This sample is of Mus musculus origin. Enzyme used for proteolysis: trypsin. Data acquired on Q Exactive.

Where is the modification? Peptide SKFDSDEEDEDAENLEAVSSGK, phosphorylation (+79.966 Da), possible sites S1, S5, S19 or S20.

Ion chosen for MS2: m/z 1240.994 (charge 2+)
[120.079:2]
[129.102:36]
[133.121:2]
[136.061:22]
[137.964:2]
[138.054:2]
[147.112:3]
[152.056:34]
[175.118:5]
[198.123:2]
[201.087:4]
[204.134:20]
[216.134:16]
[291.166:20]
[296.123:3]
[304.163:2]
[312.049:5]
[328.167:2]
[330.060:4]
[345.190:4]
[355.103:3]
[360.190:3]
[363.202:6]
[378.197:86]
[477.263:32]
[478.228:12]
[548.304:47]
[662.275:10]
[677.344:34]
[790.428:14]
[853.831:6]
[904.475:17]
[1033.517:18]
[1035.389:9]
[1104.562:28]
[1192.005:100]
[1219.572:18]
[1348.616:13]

Placement on S5 fits b2 at 216.134, b3 at 363.202 and b4 at 478.228; placement on S1 does not. y4 at 378.197, y6 at 548.304 and y7 at 677.344: consistent with S5, not with S19. Putting the modification on S5 matches y4 at 378.197, y6 at 548.304 and y7 at 677.344; putting it on S20 does not. The site is S5, and the peptide is written SKFDS(ph)DEEDEDAENLEAVSSGK.

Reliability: very high
Fragment annotation:
| m/z | ion |
|---|---|
| 147.112 | y1 |
| 204.134 | y2 |
| 291.166 | y3 |
| 378.197 | y4 |
| 477.263 | y5 |
| 548.304 | y6 |
| 677.344 | y7 |
| 790.428 | y8 |
| 904.475 | y9 |
| 1033.517 | y10 |
| 1104.562 | y11 |
| 1219.572 | y12 |
| 1348.616 | y13 |
| 216.134 | b2 |
| 363.202 | b3 |
| 478.228 | b4 |
| 129.102 | y1-H2O |
| 360.190 | y4-H2O |
| 198.123 | b2-H2O |
| 345.190 | b3-H2O |
| 662.275 | b6-H3PO4 |
| 1035.389 | b9-H3PO4 |
| 853.831 | b15-H3PO4++ |
| 1192.005 | parent-H3PO4++ |
| 201.087 | int(AE) |
| 120.079 | immonium F |